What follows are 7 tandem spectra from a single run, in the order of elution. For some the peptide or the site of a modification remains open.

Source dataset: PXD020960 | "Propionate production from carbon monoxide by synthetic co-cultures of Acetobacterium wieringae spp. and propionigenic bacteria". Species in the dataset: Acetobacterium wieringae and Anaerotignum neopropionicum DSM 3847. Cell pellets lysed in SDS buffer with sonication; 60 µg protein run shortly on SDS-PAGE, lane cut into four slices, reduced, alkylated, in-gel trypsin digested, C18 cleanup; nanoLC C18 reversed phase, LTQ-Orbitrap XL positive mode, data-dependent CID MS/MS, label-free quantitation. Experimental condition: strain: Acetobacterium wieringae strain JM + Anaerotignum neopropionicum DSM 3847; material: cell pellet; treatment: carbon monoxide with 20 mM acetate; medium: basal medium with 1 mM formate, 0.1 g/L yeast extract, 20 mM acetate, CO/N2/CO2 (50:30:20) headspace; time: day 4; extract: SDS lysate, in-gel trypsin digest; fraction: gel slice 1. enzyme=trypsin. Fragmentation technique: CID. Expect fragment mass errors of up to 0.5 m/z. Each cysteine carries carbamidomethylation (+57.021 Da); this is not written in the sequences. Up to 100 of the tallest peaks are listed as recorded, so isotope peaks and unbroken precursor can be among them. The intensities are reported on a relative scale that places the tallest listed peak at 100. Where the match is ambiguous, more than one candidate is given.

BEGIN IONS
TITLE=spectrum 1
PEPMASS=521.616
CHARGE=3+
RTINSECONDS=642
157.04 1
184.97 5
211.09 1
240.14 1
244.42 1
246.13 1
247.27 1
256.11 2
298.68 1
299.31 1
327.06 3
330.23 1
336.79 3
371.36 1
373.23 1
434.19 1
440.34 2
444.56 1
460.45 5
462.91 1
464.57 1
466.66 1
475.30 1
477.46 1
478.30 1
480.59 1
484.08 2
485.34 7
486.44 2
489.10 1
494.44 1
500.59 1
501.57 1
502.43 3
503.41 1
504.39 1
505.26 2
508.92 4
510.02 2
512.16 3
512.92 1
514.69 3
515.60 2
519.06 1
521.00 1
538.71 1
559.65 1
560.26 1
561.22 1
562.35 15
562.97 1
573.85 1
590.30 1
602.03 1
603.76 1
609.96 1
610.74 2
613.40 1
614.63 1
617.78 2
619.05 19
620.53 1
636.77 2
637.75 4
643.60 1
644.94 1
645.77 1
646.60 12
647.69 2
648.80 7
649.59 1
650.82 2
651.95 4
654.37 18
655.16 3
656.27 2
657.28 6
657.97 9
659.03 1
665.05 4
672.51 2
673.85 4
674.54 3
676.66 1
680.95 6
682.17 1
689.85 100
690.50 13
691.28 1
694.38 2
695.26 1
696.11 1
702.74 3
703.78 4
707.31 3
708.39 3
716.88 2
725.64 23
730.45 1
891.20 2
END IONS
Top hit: LAAAIAQHDGNKPEK, 99%
Marked peaks:
b2 184.97
b4 327.06
y6 2+ 336.79
y10 2+ 562.35
y11 2+ 619.05
y12 2+ or y6-H2O 654.37
y13 2+ 689.85
y14 2+ 725.64

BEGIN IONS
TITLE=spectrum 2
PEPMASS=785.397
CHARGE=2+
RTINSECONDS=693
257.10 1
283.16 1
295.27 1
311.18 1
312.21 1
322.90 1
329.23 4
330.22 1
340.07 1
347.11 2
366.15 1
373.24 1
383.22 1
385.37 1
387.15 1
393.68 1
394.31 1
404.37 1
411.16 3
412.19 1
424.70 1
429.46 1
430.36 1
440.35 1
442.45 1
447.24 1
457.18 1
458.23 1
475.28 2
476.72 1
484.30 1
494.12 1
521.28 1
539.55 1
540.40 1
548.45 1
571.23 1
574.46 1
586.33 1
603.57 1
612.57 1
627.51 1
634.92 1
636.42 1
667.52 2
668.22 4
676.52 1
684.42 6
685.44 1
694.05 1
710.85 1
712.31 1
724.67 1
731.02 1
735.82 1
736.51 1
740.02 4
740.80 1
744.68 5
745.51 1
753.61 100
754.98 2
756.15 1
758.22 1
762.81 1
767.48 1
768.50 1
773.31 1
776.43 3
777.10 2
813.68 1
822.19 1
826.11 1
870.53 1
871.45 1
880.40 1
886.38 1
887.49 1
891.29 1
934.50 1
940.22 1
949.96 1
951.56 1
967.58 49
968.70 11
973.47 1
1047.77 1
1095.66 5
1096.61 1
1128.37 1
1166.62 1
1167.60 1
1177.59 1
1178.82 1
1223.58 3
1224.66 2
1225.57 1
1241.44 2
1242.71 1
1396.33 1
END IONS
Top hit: M[Oxidation]AQGAKPGEGGQLPGR, 90%
Marked peaks:
y7 684.42
y7 iso1 685.44
p-H2O 2+ 776.43
y10 967.58
y10 iso1 968.70
y11 1095.66
y11 iso1 1096.61
b13 1241.44

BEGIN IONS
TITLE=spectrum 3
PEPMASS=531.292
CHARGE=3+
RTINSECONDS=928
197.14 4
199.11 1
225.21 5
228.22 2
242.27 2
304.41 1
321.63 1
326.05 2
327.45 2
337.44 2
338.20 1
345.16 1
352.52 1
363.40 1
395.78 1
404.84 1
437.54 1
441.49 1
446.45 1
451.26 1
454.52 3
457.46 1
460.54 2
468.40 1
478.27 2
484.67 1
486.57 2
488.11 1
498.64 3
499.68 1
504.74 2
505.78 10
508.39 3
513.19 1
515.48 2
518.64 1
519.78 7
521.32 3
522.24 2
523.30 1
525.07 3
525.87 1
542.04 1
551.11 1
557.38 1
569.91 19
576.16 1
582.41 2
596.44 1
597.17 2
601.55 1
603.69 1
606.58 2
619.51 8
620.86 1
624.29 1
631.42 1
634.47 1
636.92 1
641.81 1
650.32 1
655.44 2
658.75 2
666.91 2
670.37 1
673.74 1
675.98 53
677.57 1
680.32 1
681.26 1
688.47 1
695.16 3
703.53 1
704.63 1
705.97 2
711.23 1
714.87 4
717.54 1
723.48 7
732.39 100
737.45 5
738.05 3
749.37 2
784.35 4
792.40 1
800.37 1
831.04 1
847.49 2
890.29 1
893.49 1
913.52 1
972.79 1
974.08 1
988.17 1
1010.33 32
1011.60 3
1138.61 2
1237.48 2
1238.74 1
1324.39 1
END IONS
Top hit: KLLVKPEEEYSEK, 99%
Marked peaks:
b2-NH3 225.21
b2 242.27
b4 454.52
y8 2+ 505.78
y4-H2O 508.39
y9 2+ 569.91
b5 582.41
y10 2+ 619.51
b11 2+ 658.75
y11-H2O 2+ 666.91
y11 2+ 675.98
y12 2+ 732.39
y6 784.35
y8 1010.33
y9 1138.61

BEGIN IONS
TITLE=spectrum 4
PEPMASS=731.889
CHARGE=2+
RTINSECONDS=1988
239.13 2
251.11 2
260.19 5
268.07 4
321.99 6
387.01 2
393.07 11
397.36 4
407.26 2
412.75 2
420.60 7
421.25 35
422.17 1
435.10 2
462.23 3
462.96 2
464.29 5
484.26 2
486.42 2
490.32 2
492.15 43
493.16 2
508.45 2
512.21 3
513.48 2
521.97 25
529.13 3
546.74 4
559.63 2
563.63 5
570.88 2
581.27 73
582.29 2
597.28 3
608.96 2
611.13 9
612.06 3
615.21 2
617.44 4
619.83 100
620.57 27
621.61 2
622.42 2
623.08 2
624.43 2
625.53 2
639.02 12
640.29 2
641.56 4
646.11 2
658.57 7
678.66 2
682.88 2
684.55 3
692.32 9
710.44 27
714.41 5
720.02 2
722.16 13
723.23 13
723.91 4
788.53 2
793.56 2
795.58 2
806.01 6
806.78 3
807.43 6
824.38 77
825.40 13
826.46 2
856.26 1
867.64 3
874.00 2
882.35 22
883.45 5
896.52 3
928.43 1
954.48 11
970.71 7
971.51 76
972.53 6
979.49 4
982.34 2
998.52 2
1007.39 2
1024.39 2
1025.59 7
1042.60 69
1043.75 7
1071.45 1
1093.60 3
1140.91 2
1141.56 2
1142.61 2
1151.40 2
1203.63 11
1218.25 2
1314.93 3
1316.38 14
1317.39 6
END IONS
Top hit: [Gln->pyro-Glu]-QLPVAFNEPSHIK, 99%
Marked peaks:
y2 260.19
b3 321.99
a4 393.07
y3 397.36
b4 421.25
b4 iso1 422.17
a5 464.29
b5 492.15
b5 iso1 493.16
y9 2+ 521.97
y5 581.27
y5 iso1 582.29
y11 2+ 619.83
b6 639.02
y6-H2O 692.32
y6 710.44
y7-NH3 807.43
y7 824.38
y7 iso1 825.40
b8 882.35
b8 iso1 883.45
y8-NH3 954.48
y8 971.51
y8 iso1 972.53
b9 979.49
y9 1042.60
y9 iso1 1043.75
y10 1141.56
y10 iso1 1142.61
b11 1203.63
b12 1316.38
b12 iso1 1317.39

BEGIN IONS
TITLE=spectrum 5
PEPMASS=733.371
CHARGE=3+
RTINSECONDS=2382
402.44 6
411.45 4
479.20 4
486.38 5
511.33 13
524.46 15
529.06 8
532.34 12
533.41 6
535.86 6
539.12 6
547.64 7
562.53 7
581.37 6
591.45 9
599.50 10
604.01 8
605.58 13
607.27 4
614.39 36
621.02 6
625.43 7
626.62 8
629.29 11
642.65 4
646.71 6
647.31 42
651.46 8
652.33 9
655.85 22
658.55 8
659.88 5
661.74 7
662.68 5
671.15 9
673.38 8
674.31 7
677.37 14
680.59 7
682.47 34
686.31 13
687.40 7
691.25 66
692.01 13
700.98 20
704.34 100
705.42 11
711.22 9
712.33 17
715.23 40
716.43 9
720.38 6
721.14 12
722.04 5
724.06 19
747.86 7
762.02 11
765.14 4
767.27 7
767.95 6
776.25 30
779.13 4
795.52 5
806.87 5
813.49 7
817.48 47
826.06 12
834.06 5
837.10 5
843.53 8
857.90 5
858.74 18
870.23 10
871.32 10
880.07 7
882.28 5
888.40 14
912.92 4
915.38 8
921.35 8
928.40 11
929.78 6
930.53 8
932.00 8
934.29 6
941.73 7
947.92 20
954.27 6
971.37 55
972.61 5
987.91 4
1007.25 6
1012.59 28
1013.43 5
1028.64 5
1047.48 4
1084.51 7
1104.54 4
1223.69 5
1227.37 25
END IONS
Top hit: GAGKNDDSILPELAIGDDLER, 99%
Marked peaks:
y4 532.34
b12 2+ 599.50
y11 2+ 614.39
y5-H2O 629.29
y5 647.31
b13 2+ 655.85
y12 2+ 671.15
b14-H2O 2+ 682.47
y6-H2O 686.31
b14 2+ 691.25
y6 704.34
y6 iso1 705.42
y14-H2O 2+ 762.02
b16 2+ 776.25
y7 817.48
y8 888.40
b19 2+ 947.92
b10 971.37
b20 2+ 1012.59

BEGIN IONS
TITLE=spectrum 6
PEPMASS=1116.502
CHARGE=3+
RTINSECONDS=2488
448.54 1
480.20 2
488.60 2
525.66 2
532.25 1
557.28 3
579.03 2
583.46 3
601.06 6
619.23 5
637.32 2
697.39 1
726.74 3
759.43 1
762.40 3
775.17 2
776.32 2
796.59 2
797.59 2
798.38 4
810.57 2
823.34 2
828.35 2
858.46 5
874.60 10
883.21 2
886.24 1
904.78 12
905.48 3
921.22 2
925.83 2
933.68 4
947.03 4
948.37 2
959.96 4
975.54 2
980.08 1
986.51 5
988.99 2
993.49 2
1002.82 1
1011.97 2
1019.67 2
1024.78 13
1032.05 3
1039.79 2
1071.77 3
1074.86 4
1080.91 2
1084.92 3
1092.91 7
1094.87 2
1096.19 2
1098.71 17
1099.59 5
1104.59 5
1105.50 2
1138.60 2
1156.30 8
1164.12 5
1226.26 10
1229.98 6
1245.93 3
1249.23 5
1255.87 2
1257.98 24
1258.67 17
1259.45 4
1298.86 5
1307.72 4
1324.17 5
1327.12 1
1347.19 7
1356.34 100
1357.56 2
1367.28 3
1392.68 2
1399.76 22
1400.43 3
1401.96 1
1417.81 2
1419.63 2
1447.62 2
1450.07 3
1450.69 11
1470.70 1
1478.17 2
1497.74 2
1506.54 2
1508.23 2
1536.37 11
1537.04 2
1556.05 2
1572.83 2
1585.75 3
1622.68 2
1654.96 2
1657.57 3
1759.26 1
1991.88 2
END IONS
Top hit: EFGDTSPVGM[Oxidation]TFGELASM[Oxidation]TGGGVQTPGFMGHGR, 65%; else EFGDTSPVGMTFGELASM[Oxidation]TGGGVQTPGFM[Oxidation]GHGR, 15%; else EFGDTSPVGM[Oxidation]TFGELASMTGGGVQTPGFM[Oxidation]GHGR, 5%
Marked peaks for the leading candidate:
y5 557.28
b6-H2O 619.23
b16 2+ 828.35
y8 858.46
y27 3+ 904.78
b20 2+ or y31 3+ 1024.78
y21 2+ 1032.05
b11 1138.60
y23 2+ 1156.30
y25 2+ 1257.98
y26 2+ 1307.72
y27-H2O 2+ 1347.19
y27 2+ 1356.34
y28 2+ 1399.76
y29 2+ 1450.07
y31 2+ 1536.37

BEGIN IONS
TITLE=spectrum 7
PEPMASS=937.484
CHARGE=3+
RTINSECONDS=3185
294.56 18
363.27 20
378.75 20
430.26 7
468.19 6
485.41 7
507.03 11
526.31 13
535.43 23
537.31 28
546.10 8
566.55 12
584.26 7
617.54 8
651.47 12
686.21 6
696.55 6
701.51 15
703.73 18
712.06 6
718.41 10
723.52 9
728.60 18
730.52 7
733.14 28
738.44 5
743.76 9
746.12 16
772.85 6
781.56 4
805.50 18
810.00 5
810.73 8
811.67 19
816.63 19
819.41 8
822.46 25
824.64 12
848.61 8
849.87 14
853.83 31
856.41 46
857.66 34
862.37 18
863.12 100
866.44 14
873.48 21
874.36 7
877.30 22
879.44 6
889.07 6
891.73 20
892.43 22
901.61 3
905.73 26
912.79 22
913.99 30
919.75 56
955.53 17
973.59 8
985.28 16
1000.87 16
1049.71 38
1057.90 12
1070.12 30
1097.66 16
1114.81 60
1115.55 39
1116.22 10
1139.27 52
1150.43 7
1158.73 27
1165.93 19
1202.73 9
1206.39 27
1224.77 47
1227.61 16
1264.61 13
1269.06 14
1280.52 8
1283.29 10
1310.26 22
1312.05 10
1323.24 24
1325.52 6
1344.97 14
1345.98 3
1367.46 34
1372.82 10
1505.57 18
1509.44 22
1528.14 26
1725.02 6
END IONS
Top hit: LIGGGSM[Oxidation]EIVNPVLEQALYNLGYSEK, 90%
Marked peaks:
y3 363.27
b6 485.41
y4 526.31
y6 696.55
b9-H2O 856.41
y15 2+ 862.37
b17 2+ 863.12
y16 2+ or b18 2+ 919.75
b10-H2O or y8-H2O 955.53
b19 2+ 1000.87
b20 2+ 1057.90
b21 2+ 1114.81
b23 2+ 1224.77
y23 2+ 1264.61
b17 1725.02